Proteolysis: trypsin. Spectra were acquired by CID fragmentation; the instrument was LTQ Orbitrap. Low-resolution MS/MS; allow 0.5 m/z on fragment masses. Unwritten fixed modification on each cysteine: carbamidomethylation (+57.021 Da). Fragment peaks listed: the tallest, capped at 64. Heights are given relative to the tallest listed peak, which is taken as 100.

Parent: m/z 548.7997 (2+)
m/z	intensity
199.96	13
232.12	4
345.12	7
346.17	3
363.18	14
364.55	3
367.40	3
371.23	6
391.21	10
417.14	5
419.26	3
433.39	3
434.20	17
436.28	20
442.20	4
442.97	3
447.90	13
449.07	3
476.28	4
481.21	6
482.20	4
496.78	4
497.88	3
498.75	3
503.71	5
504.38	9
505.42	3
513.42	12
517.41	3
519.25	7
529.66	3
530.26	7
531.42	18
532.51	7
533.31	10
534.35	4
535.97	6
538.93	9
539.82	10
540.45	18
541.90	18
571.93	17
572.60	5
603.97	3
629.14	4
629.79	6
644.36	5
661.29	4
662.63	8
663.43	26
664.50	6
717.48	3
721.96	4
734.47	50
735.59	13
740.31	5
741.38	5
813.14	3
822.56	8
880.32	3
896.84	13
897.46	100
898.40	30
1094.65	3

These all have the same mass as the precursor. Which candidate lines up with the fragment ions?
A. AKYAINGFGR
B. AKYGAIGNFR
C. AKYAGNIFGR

The answer is AKYAINGFGR, option A.

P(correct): 99%
Ion assignments:
- 232.12: y2
- 436.28: y4
- 663.43: y6
- 734.47: y7
- 897.46: y8
- 513.42: y9²⁺
- 363.18: b3
- 434.20: b4
- 661.29: b6
- 419.26: y4-NH3
- 533.31: y5-NH3
- 345.12: b3-H2O
- 417.14: b4-NH3
- 530.26: b5-NH3
- 644.36: b6-NH3
- 539.82: precursor-H2O²⁺
- 534.35: y5-NH3 iso1
- 664.50: y6 iso1
- 735.59: y7 iso1
- 898.40: y8 iso1